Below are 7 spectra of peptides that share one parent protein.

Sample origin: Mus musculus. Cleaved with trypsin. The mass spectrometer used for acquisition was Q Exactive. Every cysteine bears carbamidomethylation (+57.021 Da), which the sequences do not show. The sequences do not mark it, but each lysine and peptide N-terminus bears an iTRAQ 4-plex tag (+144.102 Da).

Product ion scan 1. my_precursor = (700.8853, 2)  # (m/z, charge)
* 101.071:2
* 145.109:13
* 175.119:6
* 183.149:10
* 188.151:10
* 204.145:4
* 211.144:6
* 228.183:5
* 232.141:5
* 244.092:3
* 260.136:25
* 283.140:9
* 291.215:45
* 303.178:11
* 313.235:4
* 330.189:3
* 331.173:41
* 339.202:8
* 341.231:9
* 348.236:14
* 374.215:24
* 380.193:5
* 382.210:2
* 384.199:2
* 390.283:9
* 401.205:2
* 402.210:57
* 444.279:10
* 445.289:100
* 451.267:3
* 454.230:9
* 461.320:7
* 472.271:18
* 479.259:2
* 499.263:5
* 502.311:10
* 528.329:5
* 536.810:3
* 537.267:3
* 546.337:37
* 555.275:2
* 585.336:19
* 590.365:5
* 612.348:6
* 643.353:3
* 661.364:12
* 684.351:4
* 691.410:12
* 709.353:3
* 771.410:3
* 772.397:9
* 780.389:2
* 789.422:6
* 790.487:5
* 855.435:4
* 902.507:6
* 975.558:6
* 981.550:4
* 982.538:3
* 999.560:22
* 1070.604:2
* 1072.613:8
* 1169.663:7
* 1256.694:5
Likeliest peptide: DAAPLQDTPGK
Conf.: 0.99
Labelled peaks:
101.071	Q immonium
145.109	whole tag
183.149	int PL-CO
211.144	int PL
232.141	a1
244.092	int QD
260.136	b1
291.215	y1
303.178	a2
331.173	b2
339.202	int PLQ
348.236	y2
374.215	a3
384.199	b3-H2O
402.210	b3
445.289	y3
454.230	int PLQD
499.263	b4
528.329	y4-H2O
546.337	y4
555.275	int PLQDT
612.348	b5
643.353	y5-H2O
661.364	y5
771.410	y6-H2O
772.397	y6-NH3
789.422	y6
855.435	b7
902.507	y7
981.550	y8-H2O
982.538	y8-NH3
999.560	y8
1070.604	y9

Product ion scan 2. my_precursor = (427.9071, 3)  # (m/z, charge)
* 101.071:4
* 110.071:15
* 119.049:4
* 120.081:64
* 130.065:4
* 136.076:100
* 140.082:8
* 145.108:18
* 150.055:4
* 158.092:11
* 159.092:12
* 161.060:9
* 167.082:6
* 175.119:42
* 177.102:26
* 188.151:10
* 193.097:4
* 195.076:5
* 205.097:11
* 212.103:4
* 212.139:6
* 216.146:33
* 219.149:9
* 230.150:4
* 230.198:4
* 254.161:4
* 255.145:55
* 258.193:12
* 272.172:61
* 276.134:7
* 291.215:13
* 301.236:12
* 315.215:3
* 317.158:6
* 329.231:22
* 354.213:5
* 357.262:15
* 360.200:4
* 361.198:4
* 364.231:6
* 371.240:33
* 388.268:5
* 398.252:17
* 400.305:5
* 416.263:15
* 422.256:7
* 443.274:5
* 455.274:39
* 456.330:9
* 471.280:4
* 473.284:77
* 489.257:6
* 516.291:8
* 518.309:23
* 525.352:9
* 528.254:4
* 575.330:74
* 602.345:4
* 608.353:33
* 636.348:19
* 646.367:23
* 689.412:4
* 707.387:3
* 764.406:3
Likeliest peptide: AISGYAGFVPR
Conf.: 0.99
Labelled peaks:
120.081	F immonium
136.076	Y immonium
145.108	whole tag
158.092	y1-NH3
175.119	y1
177.102	int GF-CO
188.151	a1
205.097	int GF
216.146	b1
254.161	y2-H2O
255.145	y2-NH3
272.172	y2
276.134	int AGF
301.236	a2
329.231	b2
354.213	y3-NH3
371.240	y3
388.268	a3
398.252	b3-H2O
416.263	b3
455.274	b4-H2O
473.284	b4
518.309	y4
575.330	y5
608.353	a5
636.348	b5
646.367	y6
707.387	b6
764.406	b7

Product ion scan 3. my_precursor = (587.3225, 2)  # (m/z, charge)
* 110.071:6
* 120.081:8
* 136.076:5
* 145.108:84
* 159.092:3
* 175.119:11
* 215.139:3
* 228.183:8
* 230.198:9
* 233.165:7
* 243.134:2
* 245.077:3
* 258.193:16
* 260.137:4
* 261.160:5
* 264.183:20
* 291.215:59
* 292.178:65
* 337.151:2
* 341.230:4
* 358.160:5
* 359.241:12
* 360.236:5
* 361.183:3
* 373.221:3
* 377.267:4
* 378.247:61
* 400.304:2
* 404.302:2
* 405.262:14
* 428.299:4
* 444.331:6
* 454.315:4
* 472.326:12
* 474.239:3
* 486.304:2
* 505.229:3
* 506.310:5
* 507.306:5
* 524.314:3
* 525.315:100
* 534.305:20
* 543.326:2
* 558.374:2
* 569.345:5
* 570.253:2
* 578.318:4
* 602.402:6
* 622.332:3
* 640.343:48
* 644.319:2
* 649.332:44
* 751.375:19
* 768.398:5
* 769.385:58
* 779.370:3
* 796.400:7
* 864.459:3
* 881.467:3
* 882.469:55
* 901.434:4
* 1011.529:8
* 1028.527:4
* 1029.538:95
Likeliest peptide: FIEDFSK
Conf.: 0.99
Labelled peaks:
120.081	F immonium
145.108	whole tag
215.139	int IE-CO
243.134	int IE
245.077	int ED
264.183	a1
291.215	y1
292.178	b1
358.160	int IED
360.236	y2-H2O
377.267	a2
378.247	y2
405.262	b2
505.229	int IEDF
506.310	a3
507.306	y3-H2O
525.315	y3
534.305	b3
578.318	precursor-H2O++
622.332	y4-H2O
640.343	y4
649.332	b4
751.375	y5-H2O
769.385	y5
796.400	b5
864.459	y6-H2O
882.469	y6

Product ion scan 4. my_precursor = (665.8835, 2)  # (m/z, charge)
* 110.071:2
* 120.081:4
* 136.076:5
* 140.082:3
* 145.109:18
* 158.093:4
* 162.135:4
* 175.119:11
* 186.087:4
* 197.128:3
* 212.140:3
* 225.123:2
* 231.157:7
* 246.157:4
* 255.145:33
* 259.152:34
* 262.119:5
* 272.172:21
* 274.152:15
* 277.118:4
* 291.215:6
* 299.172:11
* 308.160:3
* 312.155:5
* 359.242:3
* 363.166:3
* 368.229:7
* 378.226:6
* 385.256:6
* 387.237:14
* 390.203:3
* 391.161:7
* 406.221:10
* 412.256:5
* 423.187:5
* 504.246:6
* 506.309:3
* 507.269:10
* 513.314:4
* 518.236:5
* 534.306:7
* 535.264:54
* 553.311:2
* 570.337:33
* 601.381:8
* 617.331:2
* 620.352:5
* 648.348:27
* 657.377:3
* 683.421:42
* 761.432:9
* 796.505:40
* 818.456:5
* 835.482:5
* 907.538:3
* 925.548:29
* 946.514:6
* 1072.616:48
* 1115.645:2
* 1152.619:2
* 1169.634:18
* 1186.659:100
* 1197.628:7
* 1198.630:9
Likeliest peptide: NFEILGQLPR
Conf.: 0.99
Labelled peaks:
120.081	F immonium
145.109	whole tag
158.093	y1-NH3
175.119	y1
186.087	int GQ
231.157	a1
255.145	y2-NH3
259.152	b1
272.172	y2
277.118	int FE
299.172	int LGQ
368.229	y3-NH3
378.226	a2
385.256	y3
390.203	int FEI
406.221	b2
412.256	int ILGQ
507.269	a3
513.314	y4
518.236	b3-NH3
535.264	b3
553.311	y5-NH3
570.337	y5
620.352	a4
648.348	b4
657.377	precursor-NH3++
683.421	y6
761.432	b5
796.505	y7
818.456	b6
907.538	y8-H2O
925.548	y8
946.514	b7
1072.616	y9

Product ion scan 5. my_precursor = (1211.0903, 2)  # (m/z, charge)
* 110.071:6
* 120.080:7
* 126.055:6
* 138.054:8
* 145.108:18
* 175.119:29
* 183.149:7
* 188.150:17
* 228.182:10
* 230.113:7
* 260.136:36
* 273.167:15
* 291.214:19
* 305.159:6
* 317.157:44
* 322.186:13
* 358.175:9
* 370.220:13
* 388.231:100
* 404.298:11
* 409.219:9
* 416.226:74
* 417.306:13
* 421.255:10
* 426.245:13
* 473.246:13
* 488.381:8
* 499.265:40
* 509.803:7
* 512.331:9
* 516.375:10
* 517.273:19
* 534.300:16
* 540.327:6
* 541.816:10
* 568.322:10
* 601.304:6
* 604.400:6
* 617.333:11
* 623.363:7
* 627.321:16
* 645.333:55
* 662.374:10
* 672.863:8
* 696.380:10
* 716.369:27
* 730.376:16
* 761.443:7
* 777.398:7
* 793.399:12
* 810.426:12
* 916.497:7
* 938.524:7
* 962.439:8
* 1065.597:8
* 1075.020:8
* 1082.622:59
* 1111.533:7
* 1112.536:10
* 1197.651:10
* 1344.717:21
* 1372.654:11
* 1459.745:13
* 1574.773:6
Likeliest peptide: DGVTQAMDDFDKNQFVFR
Conf.: 0.99
Labelled peaks:
120.080	F immonium
145.108	whole tag
175.119	y1
230.113	int TQ
260.136	b1
305.159	y2-NH3
317.157	b2
322.186	y2
388.231	a3
416.226	b3
421.255	y3
499.265	b4-H2O
517.273	b4
568.322	y4
617.333	a5
627.321	b5-H2O
645.333	b5
662.374	int KNQF
672.863	y9++
696.380	y5
716.369	b6
730.376	y10++
793.399	y6-NH3
810.426	y6
962.439	b8
1065.597	y7-NH3
1082.622	y7
1197.651	y8
1344.717	y9
1459.745	y10
1574.773	y11

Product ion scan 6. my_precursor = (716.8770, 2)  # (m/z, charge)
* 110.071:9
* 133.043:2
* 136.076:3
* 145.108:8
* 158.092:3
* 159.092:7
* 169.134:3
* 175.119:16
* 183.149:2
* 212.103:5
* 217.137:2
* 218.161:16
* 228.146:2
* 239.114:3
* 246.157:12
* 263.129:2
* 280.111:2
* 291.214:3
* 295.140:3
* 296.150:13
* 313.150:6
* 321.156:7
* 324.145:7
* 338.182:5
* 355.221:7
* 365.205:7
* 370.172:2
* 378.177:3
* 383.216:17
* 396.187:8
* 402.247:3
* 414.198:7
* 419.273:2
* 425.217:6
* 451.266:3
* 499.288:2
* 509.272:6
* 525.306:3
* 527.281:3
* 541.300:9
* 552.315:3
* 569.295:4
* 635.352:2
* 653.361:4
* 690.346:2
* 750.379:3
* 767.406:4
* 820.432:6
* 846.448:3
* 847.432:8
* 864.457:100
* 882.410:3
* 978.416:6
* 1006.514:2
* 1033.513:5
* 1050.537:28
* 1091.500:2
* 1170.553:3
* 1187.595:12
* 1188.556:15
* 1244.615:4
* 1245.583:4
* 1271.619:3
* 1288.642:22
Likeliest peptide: THWPNTTIYR
Conf.: 0.99
Labelled peaks:
110.071	H immonium
136.076	Y immonium
145.108	whole tag
158.092	y1-NH3
159.092	W immonium
175.119	y1
212.103	int PN
218.161	a1
246.157	b1
295.140	int PNT-H2O
296.150	int HW-CO
313.150	int PNT
321.156	y2-NH3
324.145	int HW
338.182	y2
355.221	a2
365.205	b2-H2O
383.216	b2
414.198	int PNTT
451.266	y3
527.281	int PNTTI
541.300	a3
552.315	y4
569.295	b3
635.352	y5-H2O
653.361	y5
690.346	int PNTTIY
750.379	y6-NH3
767.406	y6
846.448	y7-H2O
847.432	y7-NH3
864.457	y7
1033.513	y8-NH3
1050.537	y8
1187.595	y9

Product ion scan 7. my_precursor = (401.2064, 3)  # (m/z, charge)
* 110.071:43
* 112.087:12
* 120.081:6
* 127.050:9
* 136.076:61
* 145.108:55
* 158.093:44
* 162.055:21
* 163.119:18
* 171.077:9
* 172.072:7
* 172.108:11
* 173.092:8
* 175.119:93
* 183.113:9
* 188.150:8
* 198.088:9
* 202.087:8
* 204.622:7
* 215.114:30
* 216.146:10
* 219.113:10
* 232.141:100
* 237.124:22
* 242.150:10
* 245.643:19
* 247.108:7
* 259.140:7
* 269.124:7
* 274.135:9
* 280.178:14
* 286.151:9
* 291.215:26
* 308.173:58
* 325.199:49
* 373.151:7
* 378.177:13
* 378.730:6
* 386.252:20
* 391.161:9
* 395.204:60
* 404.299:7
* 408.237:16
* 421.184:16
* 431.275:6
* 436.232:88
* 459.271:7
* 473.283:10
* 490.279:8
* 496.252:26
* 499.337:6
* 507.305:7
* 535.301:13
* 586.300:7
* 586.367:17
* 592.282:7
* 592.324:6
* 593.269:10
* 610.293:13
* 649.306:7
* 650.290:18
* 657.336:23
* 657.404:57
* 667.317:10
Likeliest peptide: YQVGNTYGR
Conf.: 0.99
Labelled peaks:
112.087	R-NH3 immonium
136.076	Y immonium
145.108	whole tag
158.093	y1-NH3
172.072	int GN
175.119	y1
215.114	y2-NH3
232.141	y2
280.178	a1
308.173	b1
378.177	y3-NH3
395.204	y3
408.237	a2
436.232	b2
496.252	y4
507.305	a3
535.301	b3
592.282	y5-H2O
592.324	b4
593.269	y5-NH3
610.293	y5
649.306	y6-H2O
650.290	y6-NH3
667.317	y6

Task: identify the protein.
Ciliary microtubule inner protein 2A (Cimip2a, Q9D4K5).

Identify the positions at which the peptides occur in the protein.
YQVGNTYGR (29-37), FIEDFSK (64-70), NFEILGQLPR (97-106), DAAPLQDTPGK (164-174), AISGYAGFVPR (217-227), DGVTQAMDDFDKNQFVFR (238-255), THWPNTTIYR (268-277).

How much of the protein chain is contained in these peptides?
A total of 76 of 319 residues (24%).